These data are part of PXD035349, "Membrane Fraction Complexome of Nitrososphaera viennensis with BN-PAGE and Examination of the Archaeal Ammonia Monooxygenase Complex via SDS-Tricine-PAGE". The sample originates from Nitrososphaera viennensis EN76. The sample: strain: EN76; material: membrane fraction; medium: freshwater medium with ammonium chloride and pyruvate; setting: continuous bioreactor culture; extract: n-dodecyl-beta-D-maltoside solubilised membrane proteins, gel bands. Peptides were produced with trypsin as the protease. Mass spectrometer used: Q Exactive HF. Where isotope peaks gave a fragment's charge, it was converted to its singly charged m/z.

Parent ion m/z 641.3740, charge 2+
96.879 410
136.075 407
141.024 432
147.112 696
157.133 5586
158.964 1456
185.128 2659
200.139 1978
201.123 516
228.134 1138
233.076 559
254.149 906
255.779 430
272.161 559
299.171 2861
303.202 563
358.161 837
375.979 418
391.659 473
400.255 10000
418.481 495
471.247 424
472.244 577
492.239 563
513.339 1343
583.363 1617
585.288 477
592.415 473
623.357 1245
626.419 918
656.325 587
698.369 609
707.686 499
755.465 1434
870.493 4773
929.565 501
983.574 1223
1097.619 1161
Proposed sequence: ALNLDELLPGVK
Confidence in the match: 99%
PTMs: none; Calculated monoisotopic mass: 1280.7340 Da; Precursor error: -0.4 ppm; Bond coverage: 9 of 11; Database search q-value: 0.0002; Protein: Iron-sulfur cluster carrier protein (NVIE_003770, A0A060HCV6); Location: 85-96; Protein's organism: Nitrososphaera viennensis
What each peak is: y1 = 147.112, y3 = 303.202, y4 = 400.255, y5 = 513.339, y6 = 626.419, y7 = 755.465, y8 = 870.493, y9 = 983.574, y10 = 1097.619, b2 = 185.128, b3 = 299.171, b6 = 656.325, a2 = 157.133, int(LN-28) = 200.139, int(LN) = 228.134, int(PGV) = 254.149, int(LDE) = 358.161, int(LDEL) = 471.247